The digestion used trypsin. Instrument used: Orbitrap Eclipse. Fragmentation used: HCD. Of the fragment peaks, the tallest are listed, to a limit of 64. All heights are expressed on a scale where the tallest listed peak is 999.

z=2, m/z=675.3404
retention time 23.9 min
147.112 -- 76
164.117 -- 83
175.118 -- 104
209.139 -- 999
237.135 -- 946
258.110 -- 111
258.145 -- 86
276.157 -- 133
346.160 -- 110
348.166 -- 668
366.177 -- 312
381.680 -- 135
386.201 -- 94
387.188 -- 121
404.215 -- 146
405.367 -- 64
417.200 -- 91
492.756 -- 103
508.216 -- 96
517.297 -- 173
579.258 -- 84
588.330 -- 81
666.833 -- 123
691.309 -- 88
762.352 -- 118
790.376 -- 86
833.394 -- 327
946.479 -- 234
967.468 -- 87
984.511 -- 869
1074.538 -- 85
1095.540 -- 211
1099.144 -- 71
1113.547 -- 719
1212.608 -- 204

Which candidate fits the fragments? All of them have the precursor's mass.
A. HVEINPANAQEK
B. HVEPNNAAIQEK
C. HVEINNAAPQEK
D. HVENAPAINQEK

Candidate B: HVEPNNAAIQEK. Matched ions (b and y): 11 for A, 19 for B, 11 for C and 11 for D.

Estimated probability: 99%
Fragment ions:
- 147.112: y1
- 209.139: a2
- 237.135: b2
- 258.110: int. QE
- 258.145: y2-H2O
- 276.157: y2
- 346.160: b6^2
- 348.166: b3-H2O
- 366.177: b3
- 381.680: b7^2
- 386.201: y3-H2O
- 387.188: y3-NH3
- 404.215: y3
- 417.200: b8^2
- 492.756: y9^2
- 517.297: y4
- 588.330: y5
- 666.833: parent-NH3^2
- 691.309: b6
- 762.352: b7
- 833.394: b8
- 946.479: b9
- 967.468: y9-NH3
- 984.511: y9
- 1074.538: b10
- 1095.540: y10-H2O
- 1113.547: y10
- 1212.608: y11